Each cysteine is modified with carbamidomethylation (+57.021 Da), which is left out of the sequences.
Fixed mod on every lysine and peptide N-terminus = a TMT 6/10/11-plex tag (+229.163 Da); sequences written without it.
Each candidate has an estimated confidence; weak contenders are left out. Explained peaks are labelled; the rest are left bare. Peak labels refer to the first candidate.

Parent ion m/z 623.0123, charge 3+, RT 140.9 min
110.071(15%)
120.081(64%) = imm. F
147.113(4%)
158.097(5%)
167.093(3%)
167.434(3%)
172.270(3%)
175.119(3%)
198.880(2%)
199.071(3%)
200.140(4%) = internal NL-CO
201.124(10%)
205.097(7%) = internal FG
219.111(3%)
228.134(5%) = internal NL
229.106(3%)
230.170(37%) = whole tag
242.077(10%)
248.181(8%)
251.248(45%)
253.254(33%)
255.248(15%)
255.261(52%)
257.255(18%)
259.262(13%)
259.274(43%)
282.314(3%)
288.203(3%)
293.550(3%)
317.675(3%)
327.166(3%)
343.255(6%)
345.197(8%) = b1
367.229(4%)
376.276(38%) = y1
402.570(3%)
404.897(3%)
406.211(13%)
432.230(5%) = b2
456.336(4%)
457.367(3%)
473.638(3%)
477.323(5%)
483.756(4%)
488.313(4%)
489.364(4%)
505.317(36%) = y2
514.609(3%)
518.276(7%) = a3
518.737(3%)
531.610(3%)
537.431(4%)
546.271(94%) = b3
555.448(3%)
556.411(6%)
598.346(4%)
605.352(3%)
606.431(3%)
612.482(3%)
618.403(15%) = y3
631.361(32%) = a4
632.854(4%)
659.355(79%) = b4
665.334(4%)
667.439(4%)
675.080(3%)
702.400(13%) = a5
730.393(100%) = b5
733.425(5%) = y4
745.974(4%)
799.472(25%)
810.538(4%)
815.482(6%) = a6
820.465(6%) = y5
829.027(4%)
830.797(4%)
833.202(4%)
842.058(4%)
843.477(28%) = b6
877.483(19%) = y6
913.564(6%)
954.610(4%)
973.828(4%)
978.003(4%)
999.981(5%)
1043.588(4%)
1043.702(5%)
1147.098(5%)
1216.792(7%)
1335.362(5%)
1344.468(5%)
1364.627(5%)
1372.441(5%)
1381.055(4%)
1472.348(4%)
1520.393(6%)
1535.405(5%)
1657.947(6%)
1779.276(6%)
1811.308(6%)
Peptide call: DSNLALFGSDIEK
Assignment confidence: 0.99
Modified residues: only the fixed ones | Molecular formula: C77[13C]8H137N17[15N]2O27 | Monoisotopic mass: 1866.0140 Da | Error: +0.6 ppm | Intensity explained: 52% | Bonds covered: 12 of 12 | Organism: Mytilus galloprovincialis | Observed mass: 1866.015 Da | Residues the ladder does not order: none

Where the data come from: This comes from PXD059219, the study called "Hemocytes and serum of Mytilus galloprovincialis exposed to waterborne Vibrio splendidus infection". The analysed material came from Mytilus galloprovincialis. Digestion was done with trypsin. Spectrometer: LTQ Orbitrap Elite.